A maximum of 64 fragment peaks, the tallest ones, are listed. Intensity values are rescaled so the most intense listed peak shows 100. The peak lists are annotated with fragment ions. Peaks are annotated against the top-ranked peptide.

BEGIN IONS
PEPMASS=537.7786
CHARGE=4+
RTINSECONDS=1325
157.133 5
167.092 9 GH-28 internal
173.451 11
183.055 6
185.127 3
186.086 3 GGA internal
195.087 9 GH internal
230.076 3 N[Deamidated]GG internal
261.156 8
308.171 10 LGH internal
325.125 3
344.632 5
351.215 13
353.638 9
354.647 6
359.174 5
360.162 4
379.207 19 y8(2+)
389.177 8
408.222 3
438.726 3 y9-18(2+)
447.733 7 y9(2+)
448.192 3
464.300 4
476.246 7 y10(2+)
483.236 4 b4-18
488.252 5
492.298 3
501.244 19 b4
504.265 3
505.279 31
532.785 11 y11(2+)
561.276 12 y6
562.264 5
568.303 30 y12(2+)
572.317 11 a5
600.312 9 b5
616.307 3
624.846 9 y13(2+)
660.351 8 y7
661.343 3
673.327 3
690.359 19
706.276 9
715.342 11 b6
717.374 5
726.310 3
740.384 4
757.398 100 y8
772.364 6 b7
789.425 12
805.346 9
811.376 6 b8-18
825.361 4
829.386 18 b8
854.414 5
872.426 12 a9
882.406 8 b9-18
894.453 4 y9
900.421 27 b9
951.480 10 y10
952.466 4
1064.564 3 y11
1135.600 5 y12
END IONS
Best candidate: ERTNVN[Deamidated]GGAIALGHPVGASGNR
How sure: 99%
PTMs: deamidation on N6
Error: +1.0 ppm
Matched intensity: 63%
Stretches of unproven order: E1-N4, G17-R22

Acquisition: Sample organism: Fusobacterium nucleatum subsp. nucleatum ATCC 23726. Proteins were digested with trypsin. Note that the data were acquired on Orbitrap Fusion with HCD fragmentation.